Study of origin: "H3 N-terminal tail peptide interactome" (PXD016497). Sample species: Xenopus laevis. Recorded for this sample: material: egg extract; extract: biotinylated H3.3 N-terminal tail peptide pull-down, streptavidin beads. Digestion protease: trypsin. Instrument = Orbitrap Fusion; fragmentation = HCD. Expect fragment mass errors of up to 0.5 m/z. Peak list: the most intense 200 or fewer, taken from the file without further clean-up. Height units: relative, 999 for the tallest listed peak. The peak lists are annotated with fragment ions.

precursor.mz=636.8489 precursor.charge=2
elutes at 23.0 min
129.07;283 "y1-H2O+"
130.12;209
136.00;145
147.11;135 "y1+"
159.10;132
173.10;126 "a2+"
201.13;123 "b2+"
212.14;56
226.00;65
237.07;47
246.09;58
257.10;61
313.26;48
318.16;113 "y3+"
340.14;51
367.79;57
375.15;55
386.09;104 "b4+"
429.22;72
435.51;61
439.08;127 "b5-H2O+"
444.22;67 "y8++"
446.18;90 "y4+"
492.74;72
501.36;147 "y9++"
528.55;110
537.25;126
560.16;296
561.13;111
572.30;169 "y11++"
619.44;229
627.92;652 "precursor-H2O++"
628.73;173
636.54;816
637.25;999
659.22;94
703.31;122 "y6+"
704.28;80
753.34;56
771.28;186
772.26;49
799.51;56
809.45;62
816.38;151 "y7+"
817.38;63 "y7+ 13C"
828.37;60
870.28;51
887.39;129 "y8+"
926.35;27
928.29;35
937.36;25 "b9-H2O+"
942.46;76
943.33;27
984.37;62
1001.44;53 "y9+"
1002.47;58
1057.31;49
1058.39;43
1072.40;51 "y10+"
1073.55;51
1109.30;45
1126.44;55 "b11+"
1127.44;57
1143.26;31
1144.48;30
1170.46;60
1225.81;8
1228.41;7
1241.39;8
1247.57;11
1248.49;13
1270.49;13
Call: EAANALKEKGNK - confident, 99%
Modifications: none
Elemental formula: C53H93N17O19
Precursor error: -0.1 ppm
Share of listed intensity explained: 34%
Bonds covered: 9 of 11
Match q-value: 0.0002
Order not shown by the fragments: K7-E8, G10-N11